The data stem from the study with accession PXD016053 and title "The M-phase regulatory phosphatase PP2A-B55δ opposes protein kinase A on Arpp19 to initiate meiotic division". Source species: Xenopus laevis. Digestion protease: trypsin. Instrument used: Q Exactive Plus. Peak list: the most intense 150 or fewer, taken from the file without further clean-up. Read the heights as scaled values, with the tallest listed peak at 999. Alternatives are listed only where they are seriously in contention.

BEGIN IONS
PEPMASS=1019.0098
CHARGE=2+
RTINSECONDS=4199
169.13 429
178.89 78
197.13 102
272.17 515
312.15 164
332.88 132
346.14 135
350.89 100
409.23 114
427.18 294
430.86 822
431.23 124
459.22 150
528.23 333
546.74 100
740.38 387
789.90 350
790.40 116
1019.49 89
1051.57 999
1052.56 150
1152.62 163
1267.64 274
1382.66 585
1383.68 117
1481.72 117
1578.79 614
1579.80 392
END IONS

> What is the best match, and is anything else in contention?
[Gln->pyro-Glu]-QFSLPVDDTPTISMLHPR
Est. probability: 99%

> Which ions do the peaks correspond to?
272.17: y2
409.23: y3
740.38: y6
1051.57: y9
1152.62: y10
1267.64: y11
1382.66: y12
1578.79: y14
789.90: y14^2
346.14: b3
459.22: b4
431.23: a4
169.13: int PV-28
197.13: int PV
312.15: int PVD
427.18: int PVDD
528.23: int PVDDT
790.40: y14^2 iso1
1579.80: y14 iso1

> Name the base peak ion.
Peak at m/z 1051.57, assigned y9: the last 9 residues (PTISMLHPR), charge 1+.

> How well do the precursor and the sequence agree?
With a calculated m/z of 1019.0091, the error comes to +0.7 ppm.

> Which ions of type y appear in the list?
y2, y3, y6, y9, y10, y11, y12 and y14.

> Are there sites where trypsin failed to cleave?
The peptide contains none.